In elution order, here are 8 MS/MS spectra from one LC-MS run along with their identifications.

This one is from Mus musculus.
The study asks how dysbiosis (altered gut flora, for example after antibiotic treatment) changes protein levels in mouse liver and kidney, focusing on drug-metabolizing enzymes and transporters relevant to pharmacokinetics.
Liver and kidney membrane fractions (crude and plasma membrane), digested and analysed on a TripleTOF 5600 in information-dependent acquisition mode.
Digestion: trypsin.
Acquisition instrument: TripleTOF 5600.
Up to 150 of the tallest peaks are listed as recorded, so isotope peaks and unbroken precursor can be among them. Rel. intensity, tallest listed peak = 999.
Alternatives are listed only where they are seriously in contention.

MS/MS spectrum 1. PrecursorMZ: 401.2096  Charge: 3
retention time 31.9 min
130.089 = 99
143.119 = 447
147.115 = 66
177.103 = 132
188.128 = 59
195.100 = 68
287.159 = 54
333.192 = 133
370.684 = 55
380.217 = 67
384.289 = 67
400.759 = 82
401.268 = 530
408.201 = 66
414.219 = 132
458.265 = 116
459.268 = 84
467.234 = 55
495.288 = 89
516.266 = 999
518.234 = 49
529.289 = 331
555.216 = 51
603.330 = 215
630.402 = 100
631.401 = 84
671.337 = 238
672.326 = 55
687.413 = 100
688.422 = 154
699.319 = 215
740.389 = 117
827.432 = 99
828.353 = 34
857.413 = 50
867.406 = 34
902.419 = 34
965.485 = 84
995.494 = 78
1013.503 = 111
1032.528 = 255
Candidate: GIGFSHGNVWK (high, 99%)
Calculated mass: 1200.6040 Da | Cleavages seen: 5 of 10 | Observed mass: 1200.607 Da
Marked peaks: 130.089: y1-17, 143.119: a2, 147.115: y1, 414.219: y7^2, 516.266: y9^2, 529.289: y4-17, 603.330: y5, 740.389: y6, 827.432: y7, 1013.503: y9-18

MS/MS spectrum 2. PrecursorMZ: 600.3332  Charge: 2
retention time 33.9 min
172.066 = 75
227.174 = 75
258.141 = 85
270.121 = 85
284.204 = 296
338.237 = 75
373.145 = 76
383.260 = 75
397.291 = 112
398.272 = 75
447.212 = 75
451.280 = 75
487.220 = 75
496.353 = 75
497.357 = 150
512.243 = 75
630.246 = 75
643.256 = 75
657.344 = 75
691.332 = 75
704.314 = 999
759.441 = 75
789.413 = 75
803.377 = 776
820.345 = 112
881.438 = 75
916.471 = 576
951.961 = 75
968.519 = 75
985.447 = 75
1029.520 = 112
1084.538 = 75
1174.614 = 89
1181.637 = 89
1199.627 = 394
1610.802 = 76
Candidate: GIILVGNEEQK (fairly high, 90%)
Calculated mass: 1198.6558 Da | Cleavages seen: 3 of 10 | Species: Mus musculus | Observed mass: 1198.652 Da
Marked peaks: 227.174: int II, 258.141: y2-17, 496.353: b5, 704.314: y6, 803.377: y7, 916.471: y8

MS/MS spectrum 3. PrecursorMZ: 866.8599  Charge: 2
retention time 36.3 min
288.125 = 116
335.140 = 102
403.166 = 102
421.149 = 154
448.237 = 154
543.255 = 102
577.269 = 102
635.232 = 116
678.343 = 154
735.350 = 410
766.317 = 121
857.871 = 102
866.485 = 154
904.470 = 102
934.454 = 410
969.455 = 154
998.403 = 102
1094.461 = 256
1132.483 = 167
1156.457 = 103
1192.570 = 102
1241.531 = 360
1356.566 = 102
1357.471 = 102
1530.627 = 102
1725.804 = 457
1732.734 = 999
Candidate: AMSSDFC[+57.0215]AQGTEIC[+57.0215]R (high, 99%)
Calculated mass: 1731.7015 Da | Cleavages seen: 8 of 14 | Species: Mus musculus | Observed mass: 1731.705 Da
Marked peaks: 403.166: int EIC[+57.0215], 448.237: y3, 577.269: y4, 735.350: y6, 934.454: y8, 1094.461: y9, 1156.457: b11, 1241.531: y10, 1356.566: y11, 1530.627: y13

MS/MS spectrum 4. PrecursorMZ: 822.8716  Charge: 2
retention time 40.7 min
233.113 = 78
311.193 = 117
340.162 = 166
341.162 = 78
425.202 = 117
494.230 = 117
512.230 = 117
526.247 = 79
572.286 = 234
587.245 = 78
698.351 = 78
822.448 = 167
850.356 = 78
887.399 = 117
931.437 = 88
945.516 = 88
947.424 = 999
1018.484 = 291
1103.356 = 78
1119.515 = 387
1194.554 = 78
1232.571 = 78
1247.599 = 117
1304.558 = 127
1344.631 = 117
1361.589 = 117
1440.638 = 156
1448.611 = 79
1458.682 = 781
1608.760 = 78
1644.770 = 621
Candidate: GEPGGQTAPYDFYSR (fairly high, 90%)
Calculated mass: 1643.7216 Da | Cleavages seen: 7 of 14 | Species: Mus musculus | Observed mass: 1643.729 Da
Marked peaks: 340.162: int PGGQ, 341.162: int PGGQ M+1, 572.286: y4, 850.356: y6, 947.424: y7, 1018.484: y8, 1119.515: y9, 1361.589: y12, 1440.638: y13-18, 1458.682: y13

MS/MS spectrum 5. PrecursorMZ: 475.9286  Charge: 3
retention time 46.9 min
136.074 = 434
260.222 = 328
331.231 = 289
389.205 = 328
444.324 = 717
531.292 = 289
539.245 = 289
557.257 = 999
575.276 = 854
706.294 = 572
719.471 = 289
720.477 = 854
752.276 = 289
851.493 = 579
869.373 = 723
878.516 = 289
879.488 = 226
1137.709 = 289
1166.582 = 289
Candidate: KEDTTMYLLALK (high, 99%)
Calculated mass: 1424.7585 Da | Cleavages seen: 6 of 11 | Species: Mus musculus | Observed mass: 1424.764 Da
Marked peaks: 136.074: imm. Y, 331.231: y3, 444.324: y4, 557.257: b5-18, 575.276: b5, 706.294: b6, 720.477: y6, 851.493: y7, 869.373: b7, 1166.582: b10

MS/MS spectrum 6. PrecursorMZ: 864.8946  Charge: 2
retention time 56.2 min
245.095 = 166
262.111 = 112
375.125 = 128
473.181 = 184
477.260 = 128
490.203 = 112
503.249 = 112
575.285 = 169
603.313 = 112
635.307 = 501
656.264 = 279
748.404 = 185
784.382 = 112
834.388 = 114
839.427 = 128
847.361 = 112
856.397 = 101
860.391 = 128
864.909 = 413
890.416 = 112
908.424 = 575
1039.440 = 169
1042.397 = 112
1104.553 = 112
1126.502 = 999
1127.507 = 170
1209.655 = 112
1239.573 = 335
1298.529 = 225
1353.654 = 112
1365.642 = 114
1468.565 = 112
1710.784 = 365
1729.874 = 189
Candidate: FNNNLSMC[+57.0215]LPEFSR (fairly high, 90%)
Calculated mass: 1727.7760 Da | Cleavages seen: 6 of 13 | Species: Mus musculus | Observed mass: 1727.775 Da
Marked peaks: 245.095: b2-17, 473.181: b4-17, 490.203: b4, 635.307: y5, 748.404: y6, 856.397: precursor-17^2, 890.416: y7-18, 908.424: y7, 1126.502: y9, 1127.507: y9 M+1, 1239.573: y10, 1353.654: y11

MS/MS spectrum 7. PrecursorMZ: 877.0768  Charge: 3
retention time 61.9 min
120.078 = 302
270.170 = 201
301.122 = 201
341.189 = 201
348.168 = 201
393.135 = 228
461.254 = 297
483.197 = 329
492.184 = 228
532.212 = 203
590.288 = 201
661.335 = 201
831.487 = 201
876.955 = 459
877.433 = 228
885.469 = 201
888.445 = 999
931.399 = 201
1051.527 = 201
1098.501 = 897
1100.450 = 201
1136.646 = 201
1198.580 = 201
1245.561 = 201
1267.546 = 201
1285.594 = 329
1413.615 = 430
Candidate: TPAPAEGQC[+57.0215]ADFVSFYGGLAEASQR (fairly high, 90%)
Calculated mass: 2628.1915 Da | Cleavages seen: 7 of 24 | Species: Mus musculus | Observed mass: 2628.209 Da
Marked peaks: 120.078: imm. F, 461.254: y4, 590.288: y5, 661.335: y6, 888.445: y9, 1051.527: y10, 1198.580: y11, 1285.594: y12, 1413.615: b14-18

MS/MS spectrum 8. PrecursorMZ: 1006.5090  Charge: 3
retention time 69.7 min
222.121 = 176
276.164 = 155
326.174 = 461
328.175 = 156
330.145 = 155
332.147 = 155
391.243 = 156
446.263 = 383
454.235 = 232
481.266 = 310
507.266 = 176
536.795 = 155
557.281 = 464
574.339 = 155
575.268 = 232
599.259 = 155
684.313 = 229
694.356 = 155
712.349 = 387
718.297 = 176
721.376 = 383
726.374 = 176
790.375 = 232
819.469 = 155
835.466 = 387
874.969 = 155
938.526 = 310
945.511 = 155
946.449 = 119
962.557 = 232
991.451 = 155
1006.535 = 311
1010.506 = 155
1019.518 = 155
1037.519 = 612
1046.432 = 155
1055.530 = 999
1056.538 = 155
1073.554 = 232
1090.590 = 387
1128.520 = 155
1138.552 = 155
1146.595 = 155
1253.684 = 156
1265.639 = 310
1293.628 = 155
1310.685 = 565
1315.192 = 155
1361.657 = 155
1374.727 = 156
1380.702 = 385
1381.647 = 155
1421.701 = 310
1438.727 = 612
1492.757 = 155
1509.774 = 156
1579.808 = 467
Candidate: EFANIHPFVPLDQAQGYQQLFQGLEK (fairly high, 90%)
Calculated mass: 3016.5083 Da | Cleavages seen: 9 of 25 | Species: Mus musculus | Observed mass: 3016.505 Da
Marked peaks: 326.174: int PLD, 330.145: b3-18, 446.263: y4, 454.235: int PLDQ, 536.795: y9-18^2, 557.281: b5-18, 712.349: b6, 721.376: y6, 945.511: y8-17, 1019.518: b18-18^2, 1037.519: b9-18, 1055.530: b9, 1056.538: b9 M+1, 1073.554: y9-17, 1090.590: y9, 1293.628: y11-17, 1310.685: y11, 1380.702: b12, 1421.701: y12-17, 1438.727: y12, 1492.757: y13-17, 1509.774: y13, 1579.808: b14